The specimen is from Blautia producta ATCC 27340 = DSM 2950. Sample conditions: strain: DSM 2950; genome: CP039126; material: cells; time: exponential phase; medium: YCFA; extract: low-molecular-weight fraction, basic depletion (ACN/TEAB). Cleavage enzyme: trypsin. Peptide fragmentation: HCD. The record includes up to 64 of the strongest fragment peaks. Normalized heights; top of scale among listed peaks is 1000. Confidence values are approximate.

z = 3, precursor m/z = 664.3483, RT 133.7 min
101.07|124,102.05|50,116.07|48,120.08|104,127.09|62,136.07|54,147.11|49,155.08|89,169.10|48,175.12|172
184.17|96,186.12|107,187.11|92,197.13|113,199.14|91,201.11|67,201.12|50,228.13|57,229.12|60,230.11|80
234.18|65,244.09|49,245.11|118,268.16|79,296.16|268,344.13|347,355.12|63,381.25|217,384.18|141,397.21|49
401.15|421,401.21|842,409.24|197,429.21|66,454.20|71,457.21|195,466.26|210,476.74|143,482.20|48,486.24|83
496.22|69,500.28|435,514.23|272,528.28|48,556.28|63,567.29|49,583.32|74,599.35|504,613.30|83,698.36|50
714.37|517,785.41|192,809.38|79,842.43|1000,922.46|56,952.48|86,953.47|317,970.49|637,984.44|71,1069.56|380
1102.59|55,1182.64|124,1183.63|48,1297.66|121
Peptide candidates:
- (-17.03)-QIALGPMDLVQGADVVPER [99%]
PTMs: cyclisation to pyroglutamate on the N-terminus; Molecular formula: C87H143N23O28S; Calculated mass: 1990.0194 Da; Error: +1.9 ppm; Bond coverage: 14 of 18; From protein: Phage capsid protein (GXM18_17890, A0ABX6JAP0); Position in protein: 118-136; Taxon: Blautia producta; Neutral mass: 1990.023 Da; Residues whose order the peaks leave open: Q1-A3, P6-M7, P17-E18
Annotated peaks: 101.07 (Imm-Q); 102.05 (Imm-E); 127.09 (GP-CO internal); 155.08 (GP internal); 175.12 (y1); 197.13 (a2); 199.14 (VV internal); 201.12 (DL-CO internal); 228.13 (VQ internal); 229.12 (DL internal); 244.09 (GAD internal); 268.16 (a3); 296.16 (b3); 344.13 (PMD internal); 381.25 (a4); 384.18 (y3-NH3); 401.15 (GPMD internal); 401.21 (y3); 409.24 (b4); 457.21 (PMDL internal); 466.26 (b5); 476.74 (y9-H2O^2+); 500.28 (y4); 556.28 (PMDLV internal); 599.35 (y5); 714.37 (y6); 785.41 (y7); 809.38 (b8); 842.43 (y8); 922.46 (b9); 952.48 (y9-H2O); 953.47 (y9-NH3); 970.49 (y9); 1069.56 (y10); 1182.64 (y11); 1297.66 (y12)